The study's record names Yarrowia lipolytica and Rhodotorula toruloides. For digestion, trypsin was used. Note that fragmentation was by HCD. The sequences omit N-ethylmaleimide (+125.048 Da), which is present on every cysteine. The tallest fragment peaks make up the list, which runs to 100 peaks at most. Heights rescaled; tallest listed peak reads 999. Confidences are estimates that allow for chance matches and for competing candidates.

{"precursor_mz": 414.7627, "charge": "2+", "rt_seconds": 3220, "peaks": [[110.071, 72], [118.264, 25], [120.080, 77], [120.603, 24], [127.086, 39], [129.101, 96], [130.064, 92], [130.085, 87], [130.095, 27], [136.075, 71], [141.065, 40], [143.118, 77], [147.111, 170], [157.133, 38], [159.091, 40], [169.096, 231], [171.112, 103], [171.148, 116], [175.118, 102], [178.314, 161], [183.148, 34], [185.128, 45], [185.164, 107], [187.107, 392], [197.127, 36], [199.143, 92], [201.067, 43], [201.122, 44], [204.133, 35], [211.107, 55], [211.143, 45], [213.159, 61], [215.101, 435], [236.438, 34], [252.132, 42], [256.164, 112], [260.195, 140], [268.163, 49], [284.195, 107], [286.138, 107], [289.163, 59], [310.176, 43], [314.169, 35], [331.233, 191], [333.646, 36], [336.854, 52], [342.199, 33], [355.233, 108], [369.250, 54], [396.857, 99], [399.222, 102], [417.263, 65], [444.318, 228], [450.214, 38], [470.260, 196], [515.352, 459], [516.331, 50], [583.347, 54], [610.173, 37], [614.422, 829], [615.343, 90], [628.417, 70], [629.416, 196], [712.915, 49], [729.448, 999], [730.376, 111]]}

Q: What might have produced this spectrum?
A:
- VDVALALK, 99%

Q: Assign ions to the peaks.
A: y1 (147.111), y2 (260.195), y3 (331.233), y4 (444.318), y5 (515.352), y6 (614.422), y7 (729.448), b2 (215.101), b3 (314.169), y1-H2O (129.101), y1-NH3 (130.085), a2 (187.107), internal VA-CO (143.118), internal AL-CO (157.133), internal VA (171.112), internal AL (185.128), internal ALA (256.164), internal VAL (284.195), internal DVA (286.138), internal VALA (355.233), internal ALAL (369.250), internal DVAL (399.222)

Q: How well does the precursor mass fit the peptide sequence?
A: Error in ppm: -1.0 (calculated m/z 414.7631).

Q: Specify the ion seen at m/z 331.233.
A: The peak at m/z 331.233 belongs to y3, i.e. the last 3 residues (ALK), charge 1+.

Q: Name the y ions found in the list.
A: y1, y2, y3, y4, y5, y6 and y7.